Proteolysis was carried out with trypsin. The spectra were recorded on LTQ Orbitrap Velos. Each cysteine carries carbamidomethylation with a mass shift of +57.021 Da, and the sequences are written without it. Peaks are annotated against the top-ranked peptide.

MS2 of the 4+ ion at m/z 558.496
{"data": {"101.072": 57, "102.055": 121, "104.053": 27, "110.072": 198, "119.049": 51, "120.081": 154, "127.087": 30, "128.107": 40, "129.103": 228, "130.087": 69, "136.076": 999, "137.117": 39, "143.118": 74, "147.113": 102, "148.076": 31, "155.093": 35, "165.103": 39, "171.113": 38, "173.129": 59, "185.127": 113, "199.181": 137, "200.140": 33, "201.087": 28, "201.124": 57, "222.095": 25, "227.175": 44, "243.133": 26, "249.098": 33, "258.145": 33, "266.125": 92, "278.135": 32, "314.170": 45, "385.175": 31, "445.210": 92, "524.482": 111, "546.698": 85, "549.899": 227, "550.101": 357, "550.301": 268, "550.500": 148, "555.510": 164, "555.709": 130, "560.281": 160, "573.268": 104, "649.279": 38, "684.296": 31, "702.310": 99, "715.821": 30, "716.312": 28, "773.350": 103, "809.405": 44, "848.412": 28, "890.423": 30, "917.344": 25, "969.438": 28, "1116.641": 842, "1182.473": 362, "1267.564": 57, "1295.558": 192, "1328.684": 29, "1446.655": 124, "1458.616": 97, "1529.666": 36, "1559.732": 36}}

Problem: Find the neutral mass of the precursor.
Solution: From (m/z − 1.00728) × 4 we get 2229.955 Da.

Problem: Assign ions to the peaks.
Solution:
y1+ +R[+10.0083] 185.127
y2+ +E 314.170
y3+ +M 445.210
y4+ +Q 573.268
y5+ +E 702.310
y6+ +A 773.350
b2+ +HQ 266.125
b9+ 1182.473
b10+ +L 1295.558
b11+ +Y 1458.616
b12+ +A 1529.666
y4-H2O++ 278.135
y5-H2O+ 684.296
b2-NH3+ 249.098
b3-H2O+ 385.175
a10+ 1267.564
imm(Q) 101.072
imm(E) 102.055
imm(M) 104.053
imm(H) 110.072
imm(Y) 136.076

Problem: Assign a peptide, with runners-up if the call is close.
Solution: HQHMHDR[+10.0083]DDLYAEQMER[+10.0083]
ID confidence: very strong, 99%